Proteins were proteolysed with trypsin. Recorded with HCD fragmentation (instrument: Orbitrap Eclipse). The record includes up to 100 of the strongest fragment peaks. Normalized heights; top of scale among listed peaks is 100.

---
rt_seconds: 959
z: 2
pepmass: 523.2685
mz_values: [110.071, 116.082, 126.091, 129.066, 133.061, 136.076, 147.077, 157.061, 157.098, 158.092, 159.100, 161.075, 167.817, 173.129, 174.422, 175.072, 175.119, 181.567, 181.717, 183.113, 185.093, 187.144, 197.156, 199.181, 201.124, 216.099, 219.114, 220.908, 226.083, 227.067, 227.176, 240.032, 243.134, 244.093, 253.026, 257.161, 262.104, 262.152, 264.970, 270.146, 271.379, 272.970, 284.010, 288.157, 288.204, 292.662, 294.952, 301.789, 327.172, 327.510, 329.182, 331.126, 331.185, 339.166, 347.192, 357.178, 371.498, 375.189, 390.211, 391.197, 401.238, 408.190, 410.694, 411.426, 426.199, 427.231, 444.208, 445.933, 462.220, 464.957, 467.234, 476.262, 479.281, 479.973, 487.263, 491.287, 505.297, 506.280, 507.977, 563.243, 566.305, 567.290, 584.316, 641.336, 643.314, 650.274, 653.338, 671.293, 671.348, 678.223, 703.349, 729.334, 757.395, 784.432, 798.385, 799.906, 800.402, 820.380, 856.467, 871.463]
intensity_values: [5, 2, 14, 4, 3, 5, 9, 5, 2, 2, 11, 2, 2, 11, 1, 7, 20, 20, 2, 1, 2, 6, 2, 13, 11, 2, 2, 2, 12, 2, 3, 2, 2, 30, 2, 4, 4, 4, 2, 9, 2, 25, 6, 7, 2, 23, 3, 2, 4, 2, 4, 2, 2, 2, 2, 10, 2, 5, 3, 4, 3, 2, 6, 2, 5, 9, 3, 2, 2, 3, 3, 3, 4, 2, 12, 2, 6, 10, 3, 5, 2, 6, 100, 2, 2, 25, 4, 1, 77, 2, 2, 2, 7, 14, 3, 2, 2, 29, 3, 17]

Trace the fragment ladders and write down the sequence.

The precursor at m/z 523.2685, charge 2+, has a neutral mass of 1044.522 Da.

y series (read from the C-terminus; start 19.018, water plus a proton):
y1 175.119: +156.101 = R
y2 262.152: +87.033 = S
y3 390.211: +128.059 = Q
y4 487.263: +97.052 = P
y5 584.316: +97.053 = P
y6 671.348: +87.032 = S
y7 784.432: +113.084 = L/I
y8 871.463: +87.031 = S
How far from the last y ion to MH+? 174.07 = tentatively S + S

The b series goes from the N-terminus, and its starting value is a proton (1.007):
b2 175.072: +174.065 = tentatively S + S
b3 262.104: +87.032 = S
b4 375.189: +113.085 = L/I
b5 462.220: +87.031 = S

Result: [174.065 Da]SLSPPQSR, incomplete where a mass is shown. Any L could be I.

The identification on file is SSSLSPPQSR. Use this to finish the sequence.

Gap 174.065 -> SS (174.064)
Total: 1044.520 Da calculated, 1044.522 Da from the precursor.

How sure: 99%
Peak identities: 147.077 a2+; 157.061 b2-H2O+; 157.098 int. SP-CO; 158.092 y1-NH3+; 173.129 int. SL-CO; 175.072 b2+; 175.119 y1+; 183.113 int. SL-H2O; 185.093 int. SP; 201.124 int. SL; 216.099 int. QS; 244.093 b3-H2O+; 262.104 b3+; 262.152 y2+; 270.146 int. SSL-H2O; 288.157 int. SSL; 292.662 y5++; 327.172 y6-H2O++; 347.192 a4+; 357.178 b4-H2O+; 375.189 b4+; 390.211 y3+; 427.231 y8-H2O++; 444.208 b5-H2O+; 462.220 b5+; 487.263 y4+; 566.305 y5-H2O+; 567.290 y5-NH3+; 584.316 y5+; 653.338 y6-H2O+; 671.348 y6+; 784.432 y7+; 871.463 y8+